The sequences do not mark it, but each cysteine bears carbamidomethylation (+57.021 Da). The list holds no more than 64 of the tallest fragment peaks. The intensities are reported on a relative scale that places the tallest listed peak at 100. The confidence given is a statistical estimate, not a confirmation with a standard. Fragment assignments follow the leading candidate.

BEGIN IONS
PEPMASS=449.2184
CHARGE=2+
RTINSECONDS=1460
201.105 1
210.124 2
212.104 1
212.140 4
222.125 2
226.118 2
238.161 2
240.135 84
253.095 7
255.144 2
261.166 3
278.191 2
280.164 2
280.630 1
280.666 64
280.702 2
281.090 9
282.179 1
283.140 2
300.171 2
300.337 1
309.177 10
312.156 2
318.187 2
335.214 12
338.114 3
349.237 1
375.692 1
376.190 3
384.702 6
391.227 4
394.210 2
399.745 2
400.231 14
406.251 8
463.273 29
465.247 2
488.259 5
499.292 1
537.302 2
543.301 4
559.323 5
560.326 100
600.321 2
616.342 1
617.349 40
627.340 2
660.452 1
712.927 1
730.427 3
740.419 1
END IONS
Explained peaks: {"y2": 278.191, "y3": 335.214, "y4": 406.251, "y5": 463.273, "y6": 560.326, "y6 2+": 280.666, "y7": 617.349, "y7 2+": 309.177, "y8": 730.427, "b2": 281.090, "b3": 338.114, "y2-NH3": 261.166, "y3-NH3": 318.187, "y6-NH3": 543.301, "y7-NH3": 600.321, "b3-H3PO4": 240.135, "b5-H3PO4": 394.210, "b6-H3PO4": 465.247, "a2": 253.095, "precursor-H3PO4 2+": 400.231, "internal-GPG": 212.104, "internal-PGA": 226.118, "internal-GPGA": 283.140}
What it could be:
1. S(ph)LGPGAGPR(+6), very high
Formula: C28[13C]6H59N12O14P
Error: +1.1 ppm
Share of listed intensity explained: 87%
Backbone bonds with an ion: 7 of 8
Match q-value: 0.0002
Source protein: Endonuclease III-like protein 1 (NTHL1, P78549)
Taxon: Homo sapiens
Order taken from the database: P8-R9

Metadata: In terms of species, the sample is from Homo sapiens. Experimental condition: strain: Jurkat (CD22BBz CAR clone) co-incubated with NALM6; material: cells; time: 15 min co-incubation; extract: phosphopeptides (TiO2 and Fe-NTA enrichment); fraction: high pH fraction 6. The digesting enzyme was trypsin. Instrument used: Q Exactive HF-X. Fragmentation used: HCD.